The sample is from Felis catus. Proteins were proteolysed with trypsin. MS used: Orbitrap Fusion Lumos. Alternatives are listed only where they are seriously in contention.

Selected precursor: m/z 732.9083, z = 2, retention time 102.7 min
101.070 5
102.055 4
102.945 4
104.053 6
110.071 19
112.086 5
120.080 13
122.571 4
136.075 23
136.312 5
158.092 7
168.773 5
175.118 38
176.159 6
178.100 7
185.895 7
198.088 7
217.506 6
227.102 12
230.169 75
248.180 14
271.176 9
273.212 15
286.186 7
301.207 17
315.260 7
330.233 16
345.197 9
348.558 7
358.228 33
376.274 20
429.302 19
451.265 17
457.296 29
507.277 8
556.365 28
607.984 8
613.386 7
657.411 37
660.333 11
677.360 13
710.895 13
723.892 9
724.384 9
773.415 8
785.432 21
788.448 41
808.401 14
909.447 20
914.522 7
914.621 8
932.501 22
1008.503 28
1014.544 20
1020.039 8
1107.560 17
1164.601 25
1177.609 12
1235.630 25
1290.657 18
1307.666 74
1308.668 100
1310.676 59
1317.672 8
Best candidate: (tmt)-AGVVTMPEYLR (confidence 99%)
Formula: C63[13C]4H110N15[15N]O18S
Precursor error: +0.8 ppm
Explained intensity: 47%
Annotation: immonium E 102.055, immonium M 104.053, immonium R-NH3 112.086, immonium Y 136.075, y1-NH3 158.092, y1 175.118, internal-PE 227.102, tag ion 230.169, y2-NH3 271.176, a1 273.212, b1 301.207, a2 330.233, b2 358.228, a3 429.302, y3 451.265, b3 457.296, b4 556.365, b5 657.411, y5-NH3 660.333, y5 677.360, b6 788.448, y6 808.401, y7 909.447, b8 1014.544, y10 1164.601, b9 1177.609